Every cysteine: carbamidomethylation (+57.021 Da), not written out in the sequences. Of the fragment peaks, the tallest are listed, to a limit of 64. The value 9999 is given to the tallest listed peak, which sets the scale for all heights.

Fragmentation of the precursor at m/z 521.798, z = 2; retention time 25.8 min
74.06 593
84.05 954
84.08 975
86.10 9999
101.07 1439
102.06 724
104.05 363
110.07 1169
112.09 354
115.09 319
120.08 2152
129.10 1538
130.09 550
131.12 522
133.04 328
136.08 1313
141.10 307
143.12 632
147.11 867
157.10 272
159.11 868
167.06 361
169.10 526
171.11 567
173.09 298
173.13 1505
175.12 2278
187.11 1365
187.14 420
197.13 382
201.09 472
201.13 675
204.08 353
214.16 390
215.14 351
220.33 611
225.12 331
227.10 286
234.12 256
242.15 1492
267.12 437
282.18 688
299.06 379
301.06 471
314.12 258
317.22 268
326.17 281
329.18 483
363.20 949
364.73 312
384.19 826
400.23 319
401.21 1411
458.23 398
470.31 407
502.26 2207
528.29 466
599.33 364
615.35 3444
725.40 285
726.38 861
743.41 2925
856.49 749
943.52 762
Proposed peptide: VSIQITPER - almost certain
Theoretical neutral mass: 1041.5819 Da | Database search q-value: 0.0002 | From protein: Inner membrane complex protein 18 (BN1205_050520, A0A0F7UNW4) | Location: 100-108 | Organism: Toxoplasma gondii | Order not shown by the fragments: P7-E8
Annotation:
mz,ion
74.06,imm T
84.05,imm E-18
86.10,imm L/I
101.07,imm Q
102.06,imm E
112.09,imm R-17
159.11,a2
169.10,b2-18
173.13,int. SI-28
175.12,y1
187.11,b2
187.14,int. IT-28
197.13,int. IT-18
201.13,int. SI
214.16,int. IQ-28
215.14,int. IT
227.10,int. PE
242.15,int. IQ
282.18,b3-18
329.18,int. SIQ
363.20,y6-18^2
384.19,y3-17
401.21,y3
502.26,y4
615.35,y5
725.40,y6-18
726.38,y6-17
743.41,y6
856.49,y7
943.52,y8

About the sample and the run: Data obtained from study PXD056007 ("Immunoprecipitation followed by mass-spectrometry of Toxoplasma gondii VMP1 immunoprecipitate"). Origin (species): Toxoplasma gondii RH. Sample conditions: strain: RH TIR1; material: tachyzoites grown in human foreskin fibroblasts; genotype: VMP1 auxin-inducible degron, HA-tagged; treatment: no auxin (IAA); time: 48 h post-infection; extract: anti-HA immunoprecipitate. The proteins were cleaved with trypsin. Spectra from Q Exactive HF, fragmentation method HCD.